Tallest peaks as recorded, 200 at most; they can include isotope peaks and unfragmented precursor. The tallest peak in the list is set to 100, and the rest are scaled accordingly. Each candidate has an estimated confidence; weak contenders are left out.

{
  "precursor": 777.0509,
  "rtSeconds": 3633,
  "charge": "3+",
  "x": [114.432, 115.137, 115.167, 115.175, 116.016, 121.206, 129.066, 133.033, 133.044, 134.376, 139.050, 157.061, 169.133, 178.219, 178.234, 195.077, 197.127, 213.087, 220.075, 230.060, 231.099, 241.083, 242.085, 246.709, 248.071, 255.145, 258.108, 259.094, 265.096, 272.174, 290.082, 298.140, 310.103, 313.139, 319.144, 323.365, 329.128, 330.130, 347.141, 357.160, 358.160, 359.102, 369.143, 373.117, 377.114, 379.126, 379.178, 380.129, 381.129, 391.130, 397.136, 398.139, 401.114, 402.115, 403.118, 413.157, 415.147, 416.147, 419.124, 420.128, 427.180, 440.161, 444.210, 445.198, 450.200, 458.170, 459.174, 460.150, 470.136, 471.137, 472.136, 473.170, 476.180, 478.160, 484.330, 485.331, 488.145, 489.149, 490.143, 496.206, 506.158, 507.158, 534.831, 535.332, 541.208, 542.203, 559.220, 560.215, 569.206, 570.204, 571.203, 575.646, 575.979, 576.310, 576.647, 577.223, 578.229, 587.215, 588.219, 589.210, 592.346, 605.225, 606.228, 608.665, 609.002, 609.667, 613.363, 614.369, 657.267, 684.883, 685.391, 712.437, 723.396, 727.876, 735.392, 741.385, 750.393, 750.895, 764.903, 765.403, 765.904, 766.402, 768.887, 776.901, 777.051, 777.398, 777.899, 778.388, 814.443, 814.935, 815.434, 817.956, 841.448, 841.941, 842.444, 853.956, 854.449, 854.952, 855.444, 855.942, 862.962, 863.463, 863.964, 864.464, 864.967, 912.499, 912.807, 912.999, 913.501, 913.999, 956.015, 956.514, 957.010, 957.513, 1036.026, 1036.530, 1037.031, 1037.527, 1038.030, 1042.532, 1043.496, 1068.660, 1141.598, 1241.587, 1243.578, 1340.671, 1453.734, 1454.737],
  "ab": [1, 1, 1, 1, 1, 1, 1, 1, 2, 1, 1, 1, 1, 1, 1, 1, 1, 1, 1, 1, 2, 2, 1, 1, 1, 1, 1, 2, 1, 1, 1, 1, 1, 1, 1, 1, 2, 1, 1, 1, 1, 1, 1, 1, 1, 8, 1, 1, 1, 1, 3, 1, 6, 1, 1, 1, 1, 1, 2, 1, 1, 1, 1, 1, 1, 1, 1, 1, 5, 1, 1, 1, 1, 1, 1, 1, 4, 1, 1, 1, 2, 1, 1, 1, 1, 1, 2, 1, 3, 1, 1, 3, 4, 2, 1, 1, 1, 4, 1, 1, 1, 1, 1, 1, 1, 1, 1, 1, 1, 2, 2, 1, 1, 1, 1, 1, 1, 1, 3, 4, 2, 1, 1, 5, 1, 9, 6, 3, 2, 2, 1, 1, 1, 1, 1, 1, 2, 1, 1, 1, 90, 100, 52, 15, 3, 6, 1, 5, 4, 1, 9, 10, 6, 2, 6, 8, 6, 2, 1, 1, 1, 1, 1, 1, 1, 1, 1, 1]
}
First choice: EEC(cam)SVPVC(cam)GQDRVTVEVIPR
Reliability: fairly high
Could also be: -
PTMs: carbamidomethylation on C3 and carbamidomethylation on C8; Calculated monoisotopic mass: 2328.1202 Da; Precursor mass error: +4.6 ppm; Backbone bonds with an ion: 13 of 19; Protein match: Prothrombin (F2, P00735); Protein's organism: Bos taurus; Precursor neutral mass: 2328.131 Da; Order not fixed by the main ion series: G9-Q10, R12-T14, V17-I18, P19-R20
Explained peaks:
y2	272.17
y4	484.33
y5	613.36
y6	712.44
y9	1068.66
y9++	534.83
y10++	592.35
y12++	684.88
y13++	764.90
y14++	814.44
y15++	862.96
y16++	912.50
y17++	956.02
y18++	1036.03
b2	259.09
b3	419.12
b4	506.16
b5	605.23
y2-NH3	255.15
y15-H2O++	853.96
y15-NH3++	854.45
b2-H2O	241.08
b3-H2O	401.11
b4-H2O	488.15
b5-H2O	587.22
a2	231.10
a3	391.13
a4	478.16
prec+++	777.05
internal C(cam)S-CO	220.08
internal C(cam)S-H2O	230.06
internal C(cam)S	248.07
internal EC(cam)	290.08
internal C(cam)SV-H2O	329.13
internal C(cam)SV	347.14
internal PVC(cam)	357.16
internal EC(cam)S-H2O	359.10
internal EC(cam)S	377.11
internal EC(cam)SV	476.18
internal PVC(cam)GQD	657.27
imm(C(cam))	133.04
b2-H2O M+1	242.09
internal C(cam)SV-H2O M+1	330.13
b3-H2O M+1	402.12
b3-H2O M+2	403.12
b3 M+1	420.13
y4 M+1	485.33
b4-H2O M+1	489.15
b4 M+1	507.16
y9++ M+1	535.33
b5-H2O M+1	588.22
b5 M+1	606.23
y5 M+1	614.37
y12++ M+1	685.39
y13++ M+1	765.40
y13++ M+2	765.90
y13++ M+3	766.40
y15-NH3++ M+1	854.95
y15++ M+1	863.46
y15++ M+2	863.96
y15++ M+3	864.46
y16++ M+1	913.00
y16++ M+2	913.50
y16++ M+3	914.00
y17++ M+1	956.51
y17++ M+2	957.01
y17++ M+3	957.51
y18++ M+1	1036.53
y18++ M+2	1037.03
y18++ M+3	1037.53

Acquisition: The sample under study is from Mus musculus. The study examines how small extracellular vesicles released by pancreatic beta cells exposed to pro-inflammatory cytokines affect beta-cell function and islet inflammation. Proteomics compared small EVs from cytokine-treated and untreated MIN6 mouse beta cells. Conditions of this sample: strain: MIN6; material: small extracellular vesicles from beta cells; treatment: pro-inflammatory cytokines. The sample was digested using trypsin. Instrument = Orbitrap Fusion Lumos; fragmentation = HCD.